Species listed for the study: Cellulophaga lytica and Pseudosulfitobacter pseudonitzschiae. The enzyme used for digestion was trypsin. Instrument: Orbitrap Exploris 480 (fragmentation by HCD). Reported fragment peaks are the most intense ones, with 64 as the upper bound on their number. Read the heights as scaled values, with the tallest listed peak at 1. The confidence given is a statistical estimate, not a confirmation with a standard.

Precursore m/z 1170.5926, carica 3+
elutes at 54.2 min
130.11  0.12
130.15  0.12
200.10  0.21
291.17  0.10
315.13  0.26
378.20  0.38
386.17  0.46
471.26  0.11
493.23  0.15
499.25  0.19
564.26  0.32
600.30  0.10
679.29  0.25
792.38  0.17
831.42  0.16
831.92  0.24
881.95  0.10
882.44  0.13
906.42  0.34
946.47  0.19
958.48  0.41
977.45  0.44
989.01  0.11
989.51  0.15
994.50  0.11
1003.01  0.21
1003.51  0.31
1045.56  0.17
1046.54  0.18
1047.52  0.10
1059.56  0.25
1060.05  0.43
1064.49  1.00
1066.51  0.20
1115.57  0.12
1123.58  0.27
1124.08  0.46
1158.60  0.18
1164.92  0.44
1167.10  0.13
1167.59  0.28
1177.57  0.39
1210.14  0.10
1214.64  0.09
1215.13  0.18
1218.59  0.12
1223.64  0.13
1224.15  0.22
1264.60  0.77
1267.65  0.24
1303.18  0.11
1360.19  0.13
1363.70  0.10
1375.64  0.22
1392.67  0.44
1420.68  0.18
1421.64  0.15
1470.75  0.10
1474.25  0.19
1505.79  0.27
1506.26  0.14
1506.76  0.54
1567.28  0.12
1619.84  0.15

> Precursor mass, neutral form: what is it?
3508.756 Da, which is the difference m/z − 1.00728 multiplied by 3.

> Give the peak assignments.
y3 +GSK = 291.17, y4 +S = 378.20, y5 +D = 493.23, y6 +A = 564.26, y7 +D = 679.29, y8 +L = 792.38, y9 +N = 906.42, y10 +A = 977.45, y11 +S = 1064.49, y12 +L = 1177.57, y13 +S = 1264.60, y14 +Q = 1392.67, y20^2 = 1045.56, y28^2 = 1506.26, b2 +AQ = 200.10, b3 +D = 315.13, b4 +A = 386.17, b5 +I = 499.25, b6 +T = 600.30, b9 +AMR = 958.48, b11 +PY = 1218.59, b15^2 = 831.42, b16^2 +T = 881.95, b17^2 +E = 946.47, b18^2 +L = 1003.01, b19^2 +L = 1059.56, b20^2 +Q = 1123.58, b21^2 +S = 1167.10, b22^2 +L = 1223.64, y14-NH3 = 1375.64, y24-H2O^2 = 1267.65, b18-NH3^2 = 994.50, b21-NH3^2 = 1158.60, b22-H2O^2 = 1214.64, b22-NH3^2 = 1215.13, a5 = 471.26, precursor-NH3^3 = 1164.92, b15^2 isotope = 831.92, b18^2 isotope = 1003.51, b20^2 isotope = 1124.08, b21^2 isotope = 1167.59, b22^2 isotope = 1224.15

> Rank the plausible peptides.
AQDAITAMRPYSDKLTELLQSLSANLDADSGSK, probability 99%

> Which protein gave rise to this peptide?
ATP synthase gamma chain (atpG, F0RHV6, Cellulophaga lytica), residues 43 to 75.